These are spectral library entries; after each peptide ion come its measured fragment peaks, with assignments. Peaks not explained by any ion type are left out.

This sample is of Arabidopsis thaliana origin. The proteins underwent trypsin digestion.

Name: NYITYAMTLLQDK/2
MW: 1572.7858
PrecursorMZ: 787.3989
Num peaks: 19
215.139 6 int(IT)
237.122 3 int(TY-CO)
250.117 100 a2
262.138 6 y2
265.117 3 int(TY)
278.112 46 b2
346.178 4 int(MTL)
374.168 3 b3-NH3
390.197 11 y3
391.195 38 b3
475.223 5 b4-NH3
492.241 4 b4
503.281 26 y4
717.410 22 y6
848.457 21 y7
919.482 51 y8
1082.553 43 y9
1183.596 100 y10
1296.685 43 y11
Reliability: confident

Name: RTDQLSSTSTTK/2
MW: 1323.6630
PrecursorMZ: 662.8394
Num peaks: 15
147.113 46 y1
248.161 76 y2
349.208 16 y3
373.183 91 b3
436.234 18 y4
501.244 21 b4
654.330 100 prec-NH3++
701.366 16 b6
889.442 26 b8
976.468 84 b9
1049.520 29 y10-H2O
1059.506 26 b10-H2O
1077.517 81 b10
1150.577 27 y11-H2O
1178.563 67 b11
Reliability: confident

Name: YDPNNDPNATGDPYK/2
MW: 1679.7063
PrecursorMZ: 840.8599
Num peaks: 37
147.112 5 y1
184.107 3 int(PN-CO)
212.101 21 int(PN)
229.092 1 int(NN)
233.128 6 int(PY-CO)
251.102 5 a2
261.122 3 int(PY)
279.097 4 b2
283.140 2 int(PNA)
310.174 8 y2
326.145 8 int(PNN)
327.128 3 int(DPN)
344.118 4 int(NND)
389.216 1 y3-H2O
407.227 44 y3
441.168 44 int(DPNN)
490.193 1 b4
522.252 2 y4
556.237 14 int(PNATGD)
579.275 11 y5
604.231 1 b5
652.271 1 int(PNNDPN)
680.324 14 y6
693.301 10 y13-NH3++
701.815 56 y13++
719.259 3 b6
751.361 9 y7
832.352 2 prec-NH3++
865.406 6 y8
945.432 12 y9-NH3
962.454 100 y9
1077.481 18 y10
1174.502 2 y11-NH3
1191.525 23 y11
1288.540 2 y12-NH3
1305.560 13 y12
1402.622 10 y13
Reliability: confident